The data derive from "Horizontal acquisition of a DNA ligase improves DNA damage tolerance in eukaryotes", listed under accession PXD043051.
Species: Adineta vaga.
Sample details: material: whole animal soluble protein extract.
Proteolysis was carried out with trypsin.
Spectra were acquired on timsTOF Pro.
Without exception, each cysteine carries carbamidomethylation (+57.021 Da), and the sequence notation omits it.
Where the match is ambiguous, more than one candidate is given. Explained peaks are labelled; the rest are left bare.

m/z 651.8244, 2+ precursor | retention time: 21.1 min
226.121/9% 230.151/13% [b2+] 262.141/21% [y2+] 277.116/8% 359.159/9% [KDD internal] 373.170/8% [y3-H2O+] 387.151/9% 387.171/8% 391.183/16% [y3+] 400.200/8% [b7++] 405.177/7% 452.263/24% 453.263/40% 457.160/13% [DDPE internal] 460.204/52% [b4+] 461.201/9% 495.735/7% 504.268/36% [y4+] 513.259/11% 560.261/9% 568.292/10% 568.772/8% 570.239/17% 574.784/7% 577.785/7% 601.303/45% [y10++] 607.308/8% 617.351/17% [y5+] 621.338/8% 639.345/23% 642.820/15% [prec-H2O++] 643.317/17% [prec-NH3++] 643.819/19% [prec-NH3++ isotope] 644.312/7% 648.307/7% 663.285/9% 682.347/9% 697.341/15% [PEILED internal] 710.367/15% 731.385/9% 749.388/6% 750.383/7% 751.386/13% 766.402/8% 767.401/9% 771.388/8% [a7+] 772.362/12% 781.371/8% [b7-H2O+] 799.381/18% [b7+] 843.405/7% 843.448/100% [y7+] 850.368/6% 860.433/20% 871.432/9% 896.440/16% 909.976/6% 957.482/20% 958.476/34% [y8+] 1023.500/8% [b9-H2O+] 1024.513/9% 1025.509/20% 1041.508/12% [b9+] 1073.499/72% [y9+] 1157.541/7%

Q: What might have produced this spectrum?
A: TKDDPEILEDK, probability 99%
Another precursor seems to contribute: HVYSVGEVKPEHQGVYK, charge 3, m/z 652.67; its peaks: y6+ (731.39), b7+ (772.36), y7+ (860.43), b8+ (871.43), y8+ (957.48)